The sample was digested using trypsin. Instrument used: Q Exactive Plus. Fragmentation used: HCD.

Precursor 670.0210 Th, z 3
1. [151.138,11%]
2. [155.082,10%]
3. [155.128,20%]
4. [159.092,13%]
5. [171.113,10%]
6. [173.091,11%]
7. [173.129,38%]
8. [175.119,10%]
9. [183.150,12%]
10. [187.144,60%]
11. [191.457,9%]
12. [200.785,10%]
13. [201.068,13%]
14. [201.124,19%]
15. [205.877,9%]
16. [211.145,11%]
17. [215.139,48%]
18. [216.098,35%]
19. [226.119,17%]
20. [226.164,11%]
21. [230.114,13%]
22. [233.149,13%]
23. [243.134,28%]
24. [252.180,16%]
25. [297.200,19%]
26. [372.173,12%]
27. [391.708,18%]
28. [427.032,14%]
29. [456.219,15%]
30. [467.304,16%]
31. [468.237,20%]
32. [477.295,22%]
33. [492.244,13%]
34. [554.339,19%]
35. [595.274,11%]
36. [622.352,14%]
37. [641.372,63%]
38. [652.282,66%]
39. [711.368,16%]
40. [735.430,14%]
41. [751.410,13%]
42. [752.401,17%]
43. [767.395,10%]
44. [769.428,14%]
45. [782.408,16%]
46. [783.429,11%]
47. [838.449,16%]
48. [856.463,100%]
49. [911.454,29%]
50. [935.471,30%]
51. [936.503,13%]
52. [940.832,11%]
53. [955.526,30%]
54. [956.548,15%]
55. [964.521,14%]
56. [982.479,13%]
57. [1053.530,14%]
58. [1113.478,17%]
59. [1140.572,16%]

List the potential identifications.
{"SQGPLEVAEAAVSQSSGLAAK[Label:13C(6)15N(2)]": "confident"}

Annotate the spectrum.
155.128 [y1] | 216.098 [b2] | 226.164 [y2] | 297.200 [y3] | 467.304 [y5] | 554.339 [y6] | 595.274 [b6-17] | 641.372 [y7] | 711.368 [b7] | 751.410 [y8-18] | 752.401 [y8-17] | 769.428 [y8] | 782.408 [b8] | 838.449 [y9-18] | 856.463 [y9] | 911.454 [b9] | 955.526 [y10] | 982.479 [b10] | 1053.530 [b11]

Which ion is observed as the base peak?
You are looking at y9 at m/z 856.463, which corresponds to the last 9 residues (SQSSGLAAK), charge 1+.

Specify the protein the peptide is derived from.
Core histone macro-H2A.2 (MACROH2A2, Q9P0M6), residues 251 to 271.